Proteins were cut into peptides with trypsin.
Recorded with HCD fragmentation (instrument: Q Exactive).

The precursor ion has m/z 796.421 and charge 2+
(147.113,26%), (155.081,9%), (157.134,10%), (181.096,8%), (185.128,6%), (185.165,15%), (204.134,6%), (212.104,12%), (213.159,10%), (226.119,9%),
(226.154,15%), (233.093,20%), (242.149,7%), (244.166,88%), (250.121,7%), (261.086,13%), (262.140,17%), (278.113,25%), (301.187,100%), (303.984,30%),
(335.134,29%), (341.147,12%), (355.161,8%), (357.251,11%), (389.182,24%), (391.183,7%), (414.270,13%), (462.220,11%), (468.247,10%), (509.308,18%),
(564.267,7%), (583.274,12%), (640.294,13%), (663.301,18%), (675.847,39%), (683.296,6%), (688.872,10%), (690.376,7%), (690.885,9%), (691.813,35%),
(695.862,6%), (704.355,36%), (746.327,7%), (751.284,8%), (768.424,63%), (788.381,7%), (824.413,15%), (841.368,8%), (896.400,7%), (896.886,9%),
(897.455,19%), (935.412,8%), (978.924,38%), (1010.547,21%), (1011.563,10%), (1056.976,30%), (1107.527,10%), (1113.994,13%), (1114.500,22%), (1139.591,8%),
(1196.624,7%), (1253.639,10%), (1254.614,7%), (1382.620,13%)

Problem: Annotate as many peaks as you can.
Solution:
147.113 → y1 +K
204.134 → y2 +G
301.187 → y3 +P
414.270 → y4 +L
768.424 → y7 +PEQ
897.455 → y8 +E
1010.547 → y9 +L
1139.591 → y10 +E
1196.624 → y11 +G
1253.639 → y12 +G
675.847 → y13²⁺ +P
704.355 → y14²⁺ +G
185.128 → b2 +AL
242.149 → b3 +G
824.413 → b9
157.134 → a2
212.104 → int(GPG)
341.147 → int(PGGE)
355.161 → int(PEQ)
468.247 → int(PEQL)
583.274 → int(PGGELE)

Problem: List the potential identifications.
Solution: ALGPGGELEPEQLPGK (firm, 99%)

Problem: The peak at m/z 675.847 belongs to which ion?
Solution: Ion: y13²⁺. m/z: 675.847. Corresponds to the last 13 residues (PGGELEPEQLPGK), charge 2+.